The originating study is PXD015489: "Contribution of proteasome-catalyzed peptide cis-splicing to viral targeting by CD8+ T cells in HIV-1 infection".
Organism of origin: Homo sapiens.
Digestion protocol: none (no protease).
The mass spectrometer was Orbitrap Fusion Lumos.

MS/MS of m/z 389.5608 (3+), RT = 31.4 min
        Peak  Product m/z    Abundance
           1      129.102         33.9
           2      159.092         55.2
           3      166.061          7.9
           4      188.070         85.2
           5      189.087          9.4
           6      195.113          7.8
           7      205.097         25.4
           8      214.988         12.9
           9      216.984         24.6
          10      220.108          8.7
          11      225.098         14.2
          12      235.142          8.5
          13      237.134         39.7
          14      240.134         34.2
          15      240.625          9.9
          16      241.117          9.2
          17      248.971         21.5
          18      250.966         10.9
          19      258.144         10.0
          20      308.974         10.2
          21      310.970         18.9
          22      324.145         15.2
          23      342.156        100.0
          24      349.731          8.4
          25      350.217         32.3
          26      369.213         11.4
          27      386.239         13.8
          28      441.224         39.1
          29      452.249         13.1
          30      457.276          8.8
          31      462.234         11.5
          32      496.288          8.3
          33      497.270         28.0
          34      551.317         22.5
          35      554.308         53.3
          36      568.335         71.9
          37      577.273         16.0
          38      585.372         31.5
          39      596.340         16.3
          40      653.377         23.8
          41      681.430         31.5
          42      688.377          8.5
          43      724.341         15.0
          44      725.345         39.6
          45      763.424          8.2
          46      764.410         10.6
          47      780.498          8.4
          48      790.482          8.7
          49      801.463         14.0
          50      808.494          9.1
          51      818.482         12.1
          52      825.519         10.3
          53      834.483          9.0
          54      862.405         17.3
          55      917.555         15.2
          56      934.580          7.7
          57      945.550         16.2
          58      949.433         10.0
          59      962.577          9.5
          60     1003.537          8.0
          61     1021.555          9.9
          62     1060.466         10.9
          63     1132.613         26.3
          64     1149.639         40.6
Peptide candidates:
1) KEKQVLVHW (prob. 0.99)
Mods: none | Calculated mass: 1165.6608 Da | Precursor error: -0.2 ppm | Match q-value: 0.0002 | Taxon: Homo sapiens | Residues the ladder does not order: K1-E2
Fragment matches:
* 159.092 = immonium W
* 205.097 = y1
* 240.134 = b2-H2O
* 241.117 = b2-NH3
* 258.144 = b2
* 324.145 = y2-H2O
* 342.156 = y2
* 350.217 = internal-LVH
* 369.213 = b3-NH3
* 386.239 = b3
* 441.224 = y3
* 496.288 = b4-H2O
* 497.270 = b4-NH3
* 554.308 = y4
* 596.340 = b5-NH3
* 653.377 = y5
* 764.410 = y6-NH3
* 808.494 = b7-NH3
* 825.519 = b7
* 934.580 = a8
* 945.550 = b8-NH3
* 962.577 = b8
* 1021.555 = y8-NH3